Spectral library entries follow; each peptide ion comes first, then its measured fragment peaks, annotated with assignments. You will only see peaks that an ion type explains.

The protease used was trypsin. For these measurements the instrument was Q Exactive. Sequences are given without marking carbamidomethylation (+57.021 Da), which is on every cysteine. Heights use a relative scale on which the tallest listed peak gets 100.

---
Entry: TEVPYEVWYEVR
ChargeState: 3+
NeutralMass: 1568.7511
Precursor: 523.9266
mz: [102.056, 112.087, 136.076, 158.093, 159.092, 175.120, 197.129, 203.103, 213.087, 231.098, 233.129, 257.162, 261.124, 265.119, 274.188, 286.155, 293.114, 312.156, 322.157, 330.167, 350.151, 385.221, 390.166, 392.179, 403.232, 427.219, 479.193, 489.236, 549.269, 566.295, 572.274, 691.329, 719.323, 735.350, 752.374, 851.442, 980.477]
intensity: [16, 3, 55, 13, 100, 36, 3, 27, 3, 40, 58, 12, 42, 10, 60, 3, 20, 4, 9, 10, 5, 6, 50, 4, 21, 7, 5, 14, 5, 75, 2, 4, 4, 14, 68, 14, 5]
assignment: ["imm E", "imm R-NH3", "imm Y", "y1-NH3", "imm W", "y1", "VP internal", "a2", "b2-H2O", "b2", "PY-CO internal", "y2-NH3", "PY internal", "YE-CO internal", "y2", "VW internal", "YE internal", "b3-H2O", "WY-CO internal", "b3", "WY internal", "y3-H2O", "PYE internal", "YEV internal", "y3", "b4", "WYE internal", "EVPY internal", "y4-NH3", "y4", "y8 2+", "a6", "b6", "y5-NH3", "y5", "y6", "y7"]
Probability correct: 99%

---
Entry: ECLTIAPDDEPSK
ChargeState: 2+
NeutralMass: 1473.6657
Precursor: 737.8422
mz: [102.056, 129.102, 147.113, 187.144, 197.128, 215.138, 234.145, 262.086, 272.069, 290.080, 331.197, 385.155, 442.231, 457.158, 460.242, 486.196, 575.269, 787.348, 858.385]
intensity: [14, 39, 41, 12, 10, 12, 19, 12, 24, 43, 68, 16, 14, 13, 12, 28, 14, 100, 80]
assignment: ["a1", "y1-H2O", "y1", "LT-CO internal", "LT-H2O internal", "LT internal", "y2", "a2", "b2-H2O", "b2", "y3", "b3-H2O", "y4-H2O", "PDDE internal", "y4", "b4-H2O", "y5", "y7", "y8"]
Probability correct: 99%